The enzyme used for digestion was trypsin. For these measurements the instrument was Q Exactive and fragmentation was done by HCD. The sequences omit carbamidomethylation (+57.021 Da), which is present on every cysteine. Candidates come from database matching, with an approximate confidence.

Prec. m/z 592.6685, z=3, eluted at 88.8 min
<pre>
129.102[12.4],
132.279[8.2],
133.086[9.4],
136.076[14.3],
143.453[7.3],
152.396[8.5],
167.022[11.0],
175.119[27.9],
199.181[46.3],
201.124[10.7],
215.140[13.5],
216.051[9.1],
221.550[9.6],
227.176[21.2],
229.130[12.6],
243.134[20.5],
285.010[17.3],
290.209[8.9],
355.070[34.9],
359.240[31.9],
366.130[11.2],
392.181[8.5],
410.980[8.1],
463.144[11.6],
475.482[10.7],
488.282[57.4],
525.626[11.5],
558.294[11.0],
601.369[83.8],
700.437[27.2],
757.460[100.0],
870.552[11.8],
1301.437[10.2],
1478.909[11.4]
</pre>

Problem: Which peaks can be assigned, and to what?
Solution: [(175.12, "y1"), (359.24, "y3"), (488.28, "y4"), (601.37, "y5"), (700.44, "y6"), (757.46, "y7"), (870.55, "y8"), (227.18, "b2"), (229.13, "y2-NH3"), (199.18, "a2"), (201.12, "SL internal"), (215.14, "LE-CO internal"), (243.13, "LE internal"), (366.13, "YDS internal"), (392.18, "LYD internal"), (136.08, "immonium Y")]

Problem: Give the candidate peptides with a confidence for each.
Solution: LLYDSLSNLGVLEIAR
Chance of being right: 0.99